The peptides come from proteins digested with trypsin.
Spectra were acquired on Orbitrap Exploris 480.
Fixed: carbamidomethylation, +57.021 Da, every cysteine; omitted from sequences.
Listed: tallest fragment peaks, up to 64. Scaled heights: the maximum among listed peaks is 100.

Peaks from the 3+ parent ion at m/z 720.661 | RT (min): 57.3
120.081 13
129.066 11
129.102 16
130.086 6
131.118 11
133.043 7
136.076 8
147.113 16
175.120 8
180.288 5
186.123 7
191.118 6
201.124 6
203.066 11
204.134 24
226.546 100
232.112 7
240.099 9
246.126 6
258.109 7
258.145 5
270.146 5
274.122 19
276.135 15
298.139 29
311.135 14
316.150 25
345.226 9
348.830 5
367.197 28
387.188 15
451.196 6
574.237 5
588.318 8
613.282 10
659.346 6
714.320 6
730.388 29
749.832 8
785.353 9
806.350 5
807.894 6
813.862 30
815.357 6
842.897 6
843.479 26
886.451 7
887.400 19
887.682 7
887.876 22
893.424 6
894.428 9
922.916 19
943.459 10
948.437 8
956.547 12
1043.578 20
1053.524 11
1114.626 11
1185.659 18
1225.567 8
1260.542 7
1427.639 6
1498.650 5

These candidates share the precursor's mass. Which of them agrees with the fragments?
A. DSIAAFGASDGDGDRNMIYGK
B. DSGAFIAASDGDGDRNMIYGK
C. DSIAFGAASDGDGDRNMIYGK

Final answer: C, DSIAFGAASDGDGDRNMIYGK. Count of matched b and y ions: 15 for A, 12 for B and 17 for C.

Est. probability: 0.99
Labelled peaks:
- Imm-F, 120.081
- y_1-H2O, 129.102
- y_1-NH3, 130.086
- Imm-Y, 136.076
- y_1, 147.113
- y_2-H2O, 186.123
- b_2, 203.066
- y_2, 204.134
- int. AFG, 276.135
- b_3-H2O, 298.139
- b_3, 316.150
- y_3, 367.197
- b_4, 387.188
- y_11++, 613.282
- y_13++, 714.320
- y_14++, 749.832
- y_15++, 785.353
- y_16++, 813.862
- y_17++, 887.400
- y_18++, 922.916
- y_9, 1053.524
- y_11, 1225.567
- y_13, 1427.639
- y_14, 1498.650